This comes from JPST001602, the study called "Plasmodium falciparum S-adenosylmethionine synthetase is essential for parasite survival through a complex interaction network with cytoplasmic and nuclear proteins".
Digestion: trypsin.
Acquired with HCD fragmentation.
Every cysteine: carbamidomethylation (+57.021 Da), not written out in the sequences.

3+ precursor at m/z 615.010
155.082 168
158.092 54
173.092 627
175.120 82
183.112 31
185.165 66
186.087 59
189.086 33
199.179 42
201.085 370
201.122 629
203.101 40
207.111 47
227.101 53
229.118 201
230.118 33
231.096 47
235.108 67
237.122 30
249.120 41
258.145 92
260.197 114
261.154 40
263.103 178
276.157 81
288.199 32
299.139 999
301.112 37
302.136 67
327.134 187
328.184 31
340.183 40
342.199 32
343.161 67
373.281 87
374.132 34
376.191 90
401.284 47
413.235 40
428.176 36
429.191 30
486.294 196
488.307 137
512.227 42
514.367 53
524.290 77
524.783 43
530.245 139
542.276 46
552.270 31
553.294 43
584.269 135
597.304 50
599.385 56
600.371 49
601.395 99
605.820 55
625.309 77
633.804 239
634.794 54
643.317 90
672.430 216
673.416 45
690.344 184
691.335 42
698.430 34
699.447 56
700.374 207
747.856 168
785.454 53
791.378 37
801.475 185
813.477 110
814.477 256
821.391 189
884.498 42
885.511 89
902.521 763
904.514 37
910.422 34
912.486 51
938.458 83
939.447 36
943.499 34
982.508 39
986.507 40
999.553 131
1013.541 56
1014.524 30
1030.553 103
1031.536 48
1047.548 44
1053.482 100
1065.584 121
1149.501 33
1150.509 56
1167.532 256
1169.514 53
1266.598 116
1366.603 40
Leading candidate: LREPGFISENGEIILR, probability 90%
Modified residues: none | Formula: C82H135N23O25 | Calculated mass: 1841.9999 Da | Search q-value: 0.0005 | Neutral mass: 1842.008 Da | Residues the ladder does not order: L1-F6, S8-E9, N10-E12
Assigned peaks:
175.120,y1
288.199,y2
401.284,y3
514.367,y4
814.477,y7
1030.553,y9
700.374,b6
813.477,b7
158.092,y1-NH3
1013.541,y9-NH3
Looks chimeric with: YYTEAIDLIK (2+, m/z 614.83): y2 260.197, b2 327.134, y3 373.281, y4 488.307, y6 672.430, y8 902.521, y9 1065.584